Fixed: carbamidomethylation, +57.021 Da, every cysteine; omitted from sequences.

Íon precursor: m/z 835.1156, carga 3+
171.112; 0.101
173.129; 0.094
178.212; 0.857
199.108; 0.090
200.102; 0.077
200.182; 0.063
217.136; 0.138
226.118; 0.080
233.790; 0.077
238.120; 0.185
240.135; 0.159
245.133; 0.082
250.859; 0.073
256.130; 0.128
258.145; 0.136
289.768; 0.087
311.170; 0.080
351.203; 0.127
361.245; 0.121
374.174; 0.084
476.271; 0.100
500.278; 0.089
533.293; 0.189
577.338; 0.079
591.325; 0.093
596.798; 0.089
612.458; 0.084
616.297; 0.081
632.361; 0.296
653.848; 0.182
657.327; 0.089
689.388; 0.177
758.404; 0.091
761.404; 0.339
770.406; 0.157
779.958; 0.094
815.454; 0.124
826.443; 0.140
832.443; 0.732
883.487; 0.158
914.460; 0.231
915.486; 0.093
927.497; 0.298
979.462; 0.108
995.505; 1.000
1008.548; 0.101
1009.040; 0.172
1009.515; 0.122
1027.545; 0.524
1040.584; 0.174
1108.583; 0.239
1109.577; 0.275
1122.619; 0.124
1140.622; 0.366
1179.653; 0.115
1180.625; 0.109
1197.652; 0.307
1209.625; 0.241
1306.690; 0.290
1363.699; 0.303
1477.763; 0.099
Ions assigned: 171.112 [internal GL], 199.108 [internal PT], 226.118 [internal PQ], 238.120 [internal GPT-H2O], 240.135 [b2-H2O+], 256.130 [internal GPT], 258.145 [b2+], 361.245 [y3+], 476.271 [y4+], 533.293 [y5+], 632.361 [y6+], 653.848 [y12++], 657.327 [b6+], 761.404 [y7+], 770.406 [b7+], 832.443 [y8+], 914.460 [b9+], 927.497 [b18-H2O++], 995.505 [y9+], 1027.545 [b10+], 1108.583 [y10+], 1122.619 [b11-H2O+], 1140.622 [b11+], 1180.625 [b12-NH3+], 1197.652 [b12+], 1209.625 [y11+], 1306.690 [y12+], 1363.699 [y13+]
Top hit: EKPQSSISGLLGPTLYAEVGDTIK (firm, 99%)
Mods: none | Molecular formula: C111H183N27O38 | Calculated monoisotopic mass: 2502.3217 Da | Error: +1.3 ppm | Neutral mass: 2502.325 Da | Residues whose order the peaks leave open: E1-K2, P3-S6, S8-G9, T22-K24

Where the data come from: The material is from Macaca mulatta. The digestion used trypsin. Spectra were recorded on Orbitrap Fusion Lumos using HCD fragmentation.